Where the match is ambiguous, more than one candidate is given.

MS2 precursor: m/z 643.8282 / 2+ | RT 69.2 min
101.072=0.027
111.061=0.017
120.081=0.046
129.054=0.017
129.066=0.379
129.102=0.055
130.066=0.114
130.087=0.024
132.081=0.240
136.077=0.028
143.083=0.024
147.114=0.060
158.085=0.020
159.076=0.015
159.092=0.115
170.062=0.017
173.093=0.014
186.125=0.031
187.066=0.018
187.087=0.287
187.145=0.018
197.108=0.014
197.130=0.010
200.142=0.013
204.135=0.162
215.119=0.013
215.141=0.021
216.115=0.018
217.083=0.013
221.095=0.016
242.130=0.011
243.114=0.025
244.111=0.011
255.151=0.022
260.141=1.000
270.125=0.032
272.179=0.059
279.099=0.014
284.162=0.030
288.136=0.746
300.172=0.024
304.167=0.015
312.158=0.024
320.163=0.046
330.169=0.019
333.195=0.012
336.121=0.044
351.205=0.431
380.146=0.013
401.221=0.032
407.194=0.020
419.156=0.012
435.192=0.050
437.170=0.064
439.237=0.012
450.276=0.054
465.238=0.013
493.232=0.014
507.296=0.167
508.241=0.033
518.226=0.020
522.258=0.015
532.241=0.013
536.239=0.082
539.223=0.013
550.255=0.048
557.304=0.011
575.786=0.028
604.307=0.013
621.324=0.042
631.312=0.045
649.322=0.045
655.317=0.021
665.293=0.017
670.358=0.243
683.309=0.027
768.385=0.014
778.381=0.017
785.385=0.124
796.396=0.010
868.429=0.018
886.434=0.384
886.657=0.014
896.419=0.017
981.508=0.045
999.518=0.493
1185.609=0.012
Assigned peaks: y1 at 147.114 | y2 at 204.135 | y3 at 351.205 | y4 at 450.276 | y5 at 507.296 | y6 at 670.358 | y7 at 785.385 | y8 at 886.434 | y9 at 999.518 | y10 at 1185.609 | b2 at 288.136 | b3 at 401.221 | y1-18 at 129.102 | y1-17 at 130.087 | y2-18 at 186.125 | y3-18 at 333.195 | y8-18 at 868.429 | y9-18 at 981.508 | b2-18 at 270.125 | a2 at 260.141 | int LT-28 at 187.145 | int LT-18 at 197.130 | int LT at 215.141 | int TD at 217.083 | int YG at 221.095 | int WL-28 at 272.179 | int DY at 279.099 | int WL at 300.172 | int GVF at 304.167 | int LTD-18 at 312.158 | int YGV at 320.163 | int LTD at 330.169 | int DYG at 336.121 | int TDY at 380.146 | int DYGV at 435.192 | int TDYG at 437.170 | int LTDY at 493.232 | imm F at 120.081 | imm Y at 136.077 | imm W at 159.092
Proposed peptide: TWLTDYGVFGK
Estimated confidence: 0.99
PTMs: none | Chemical formula: C62H87N13O17 | Monoisotopic mass: 1285.6343 Da | Intensity explained: 71% | Bond coverage: 10 of 10 | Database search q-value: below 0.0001 | Protein: Small ribosomal subunit protein mS43 (MRP1, P10662) | Organism: Saccharomyces cerevisiae | Neutral mass: 1285.642 Da

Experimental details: The origin of the sample is Saccharomyces cerevisiae. Proteins were subjected to digestion with trypsin. Precursors were fragmented using HCD.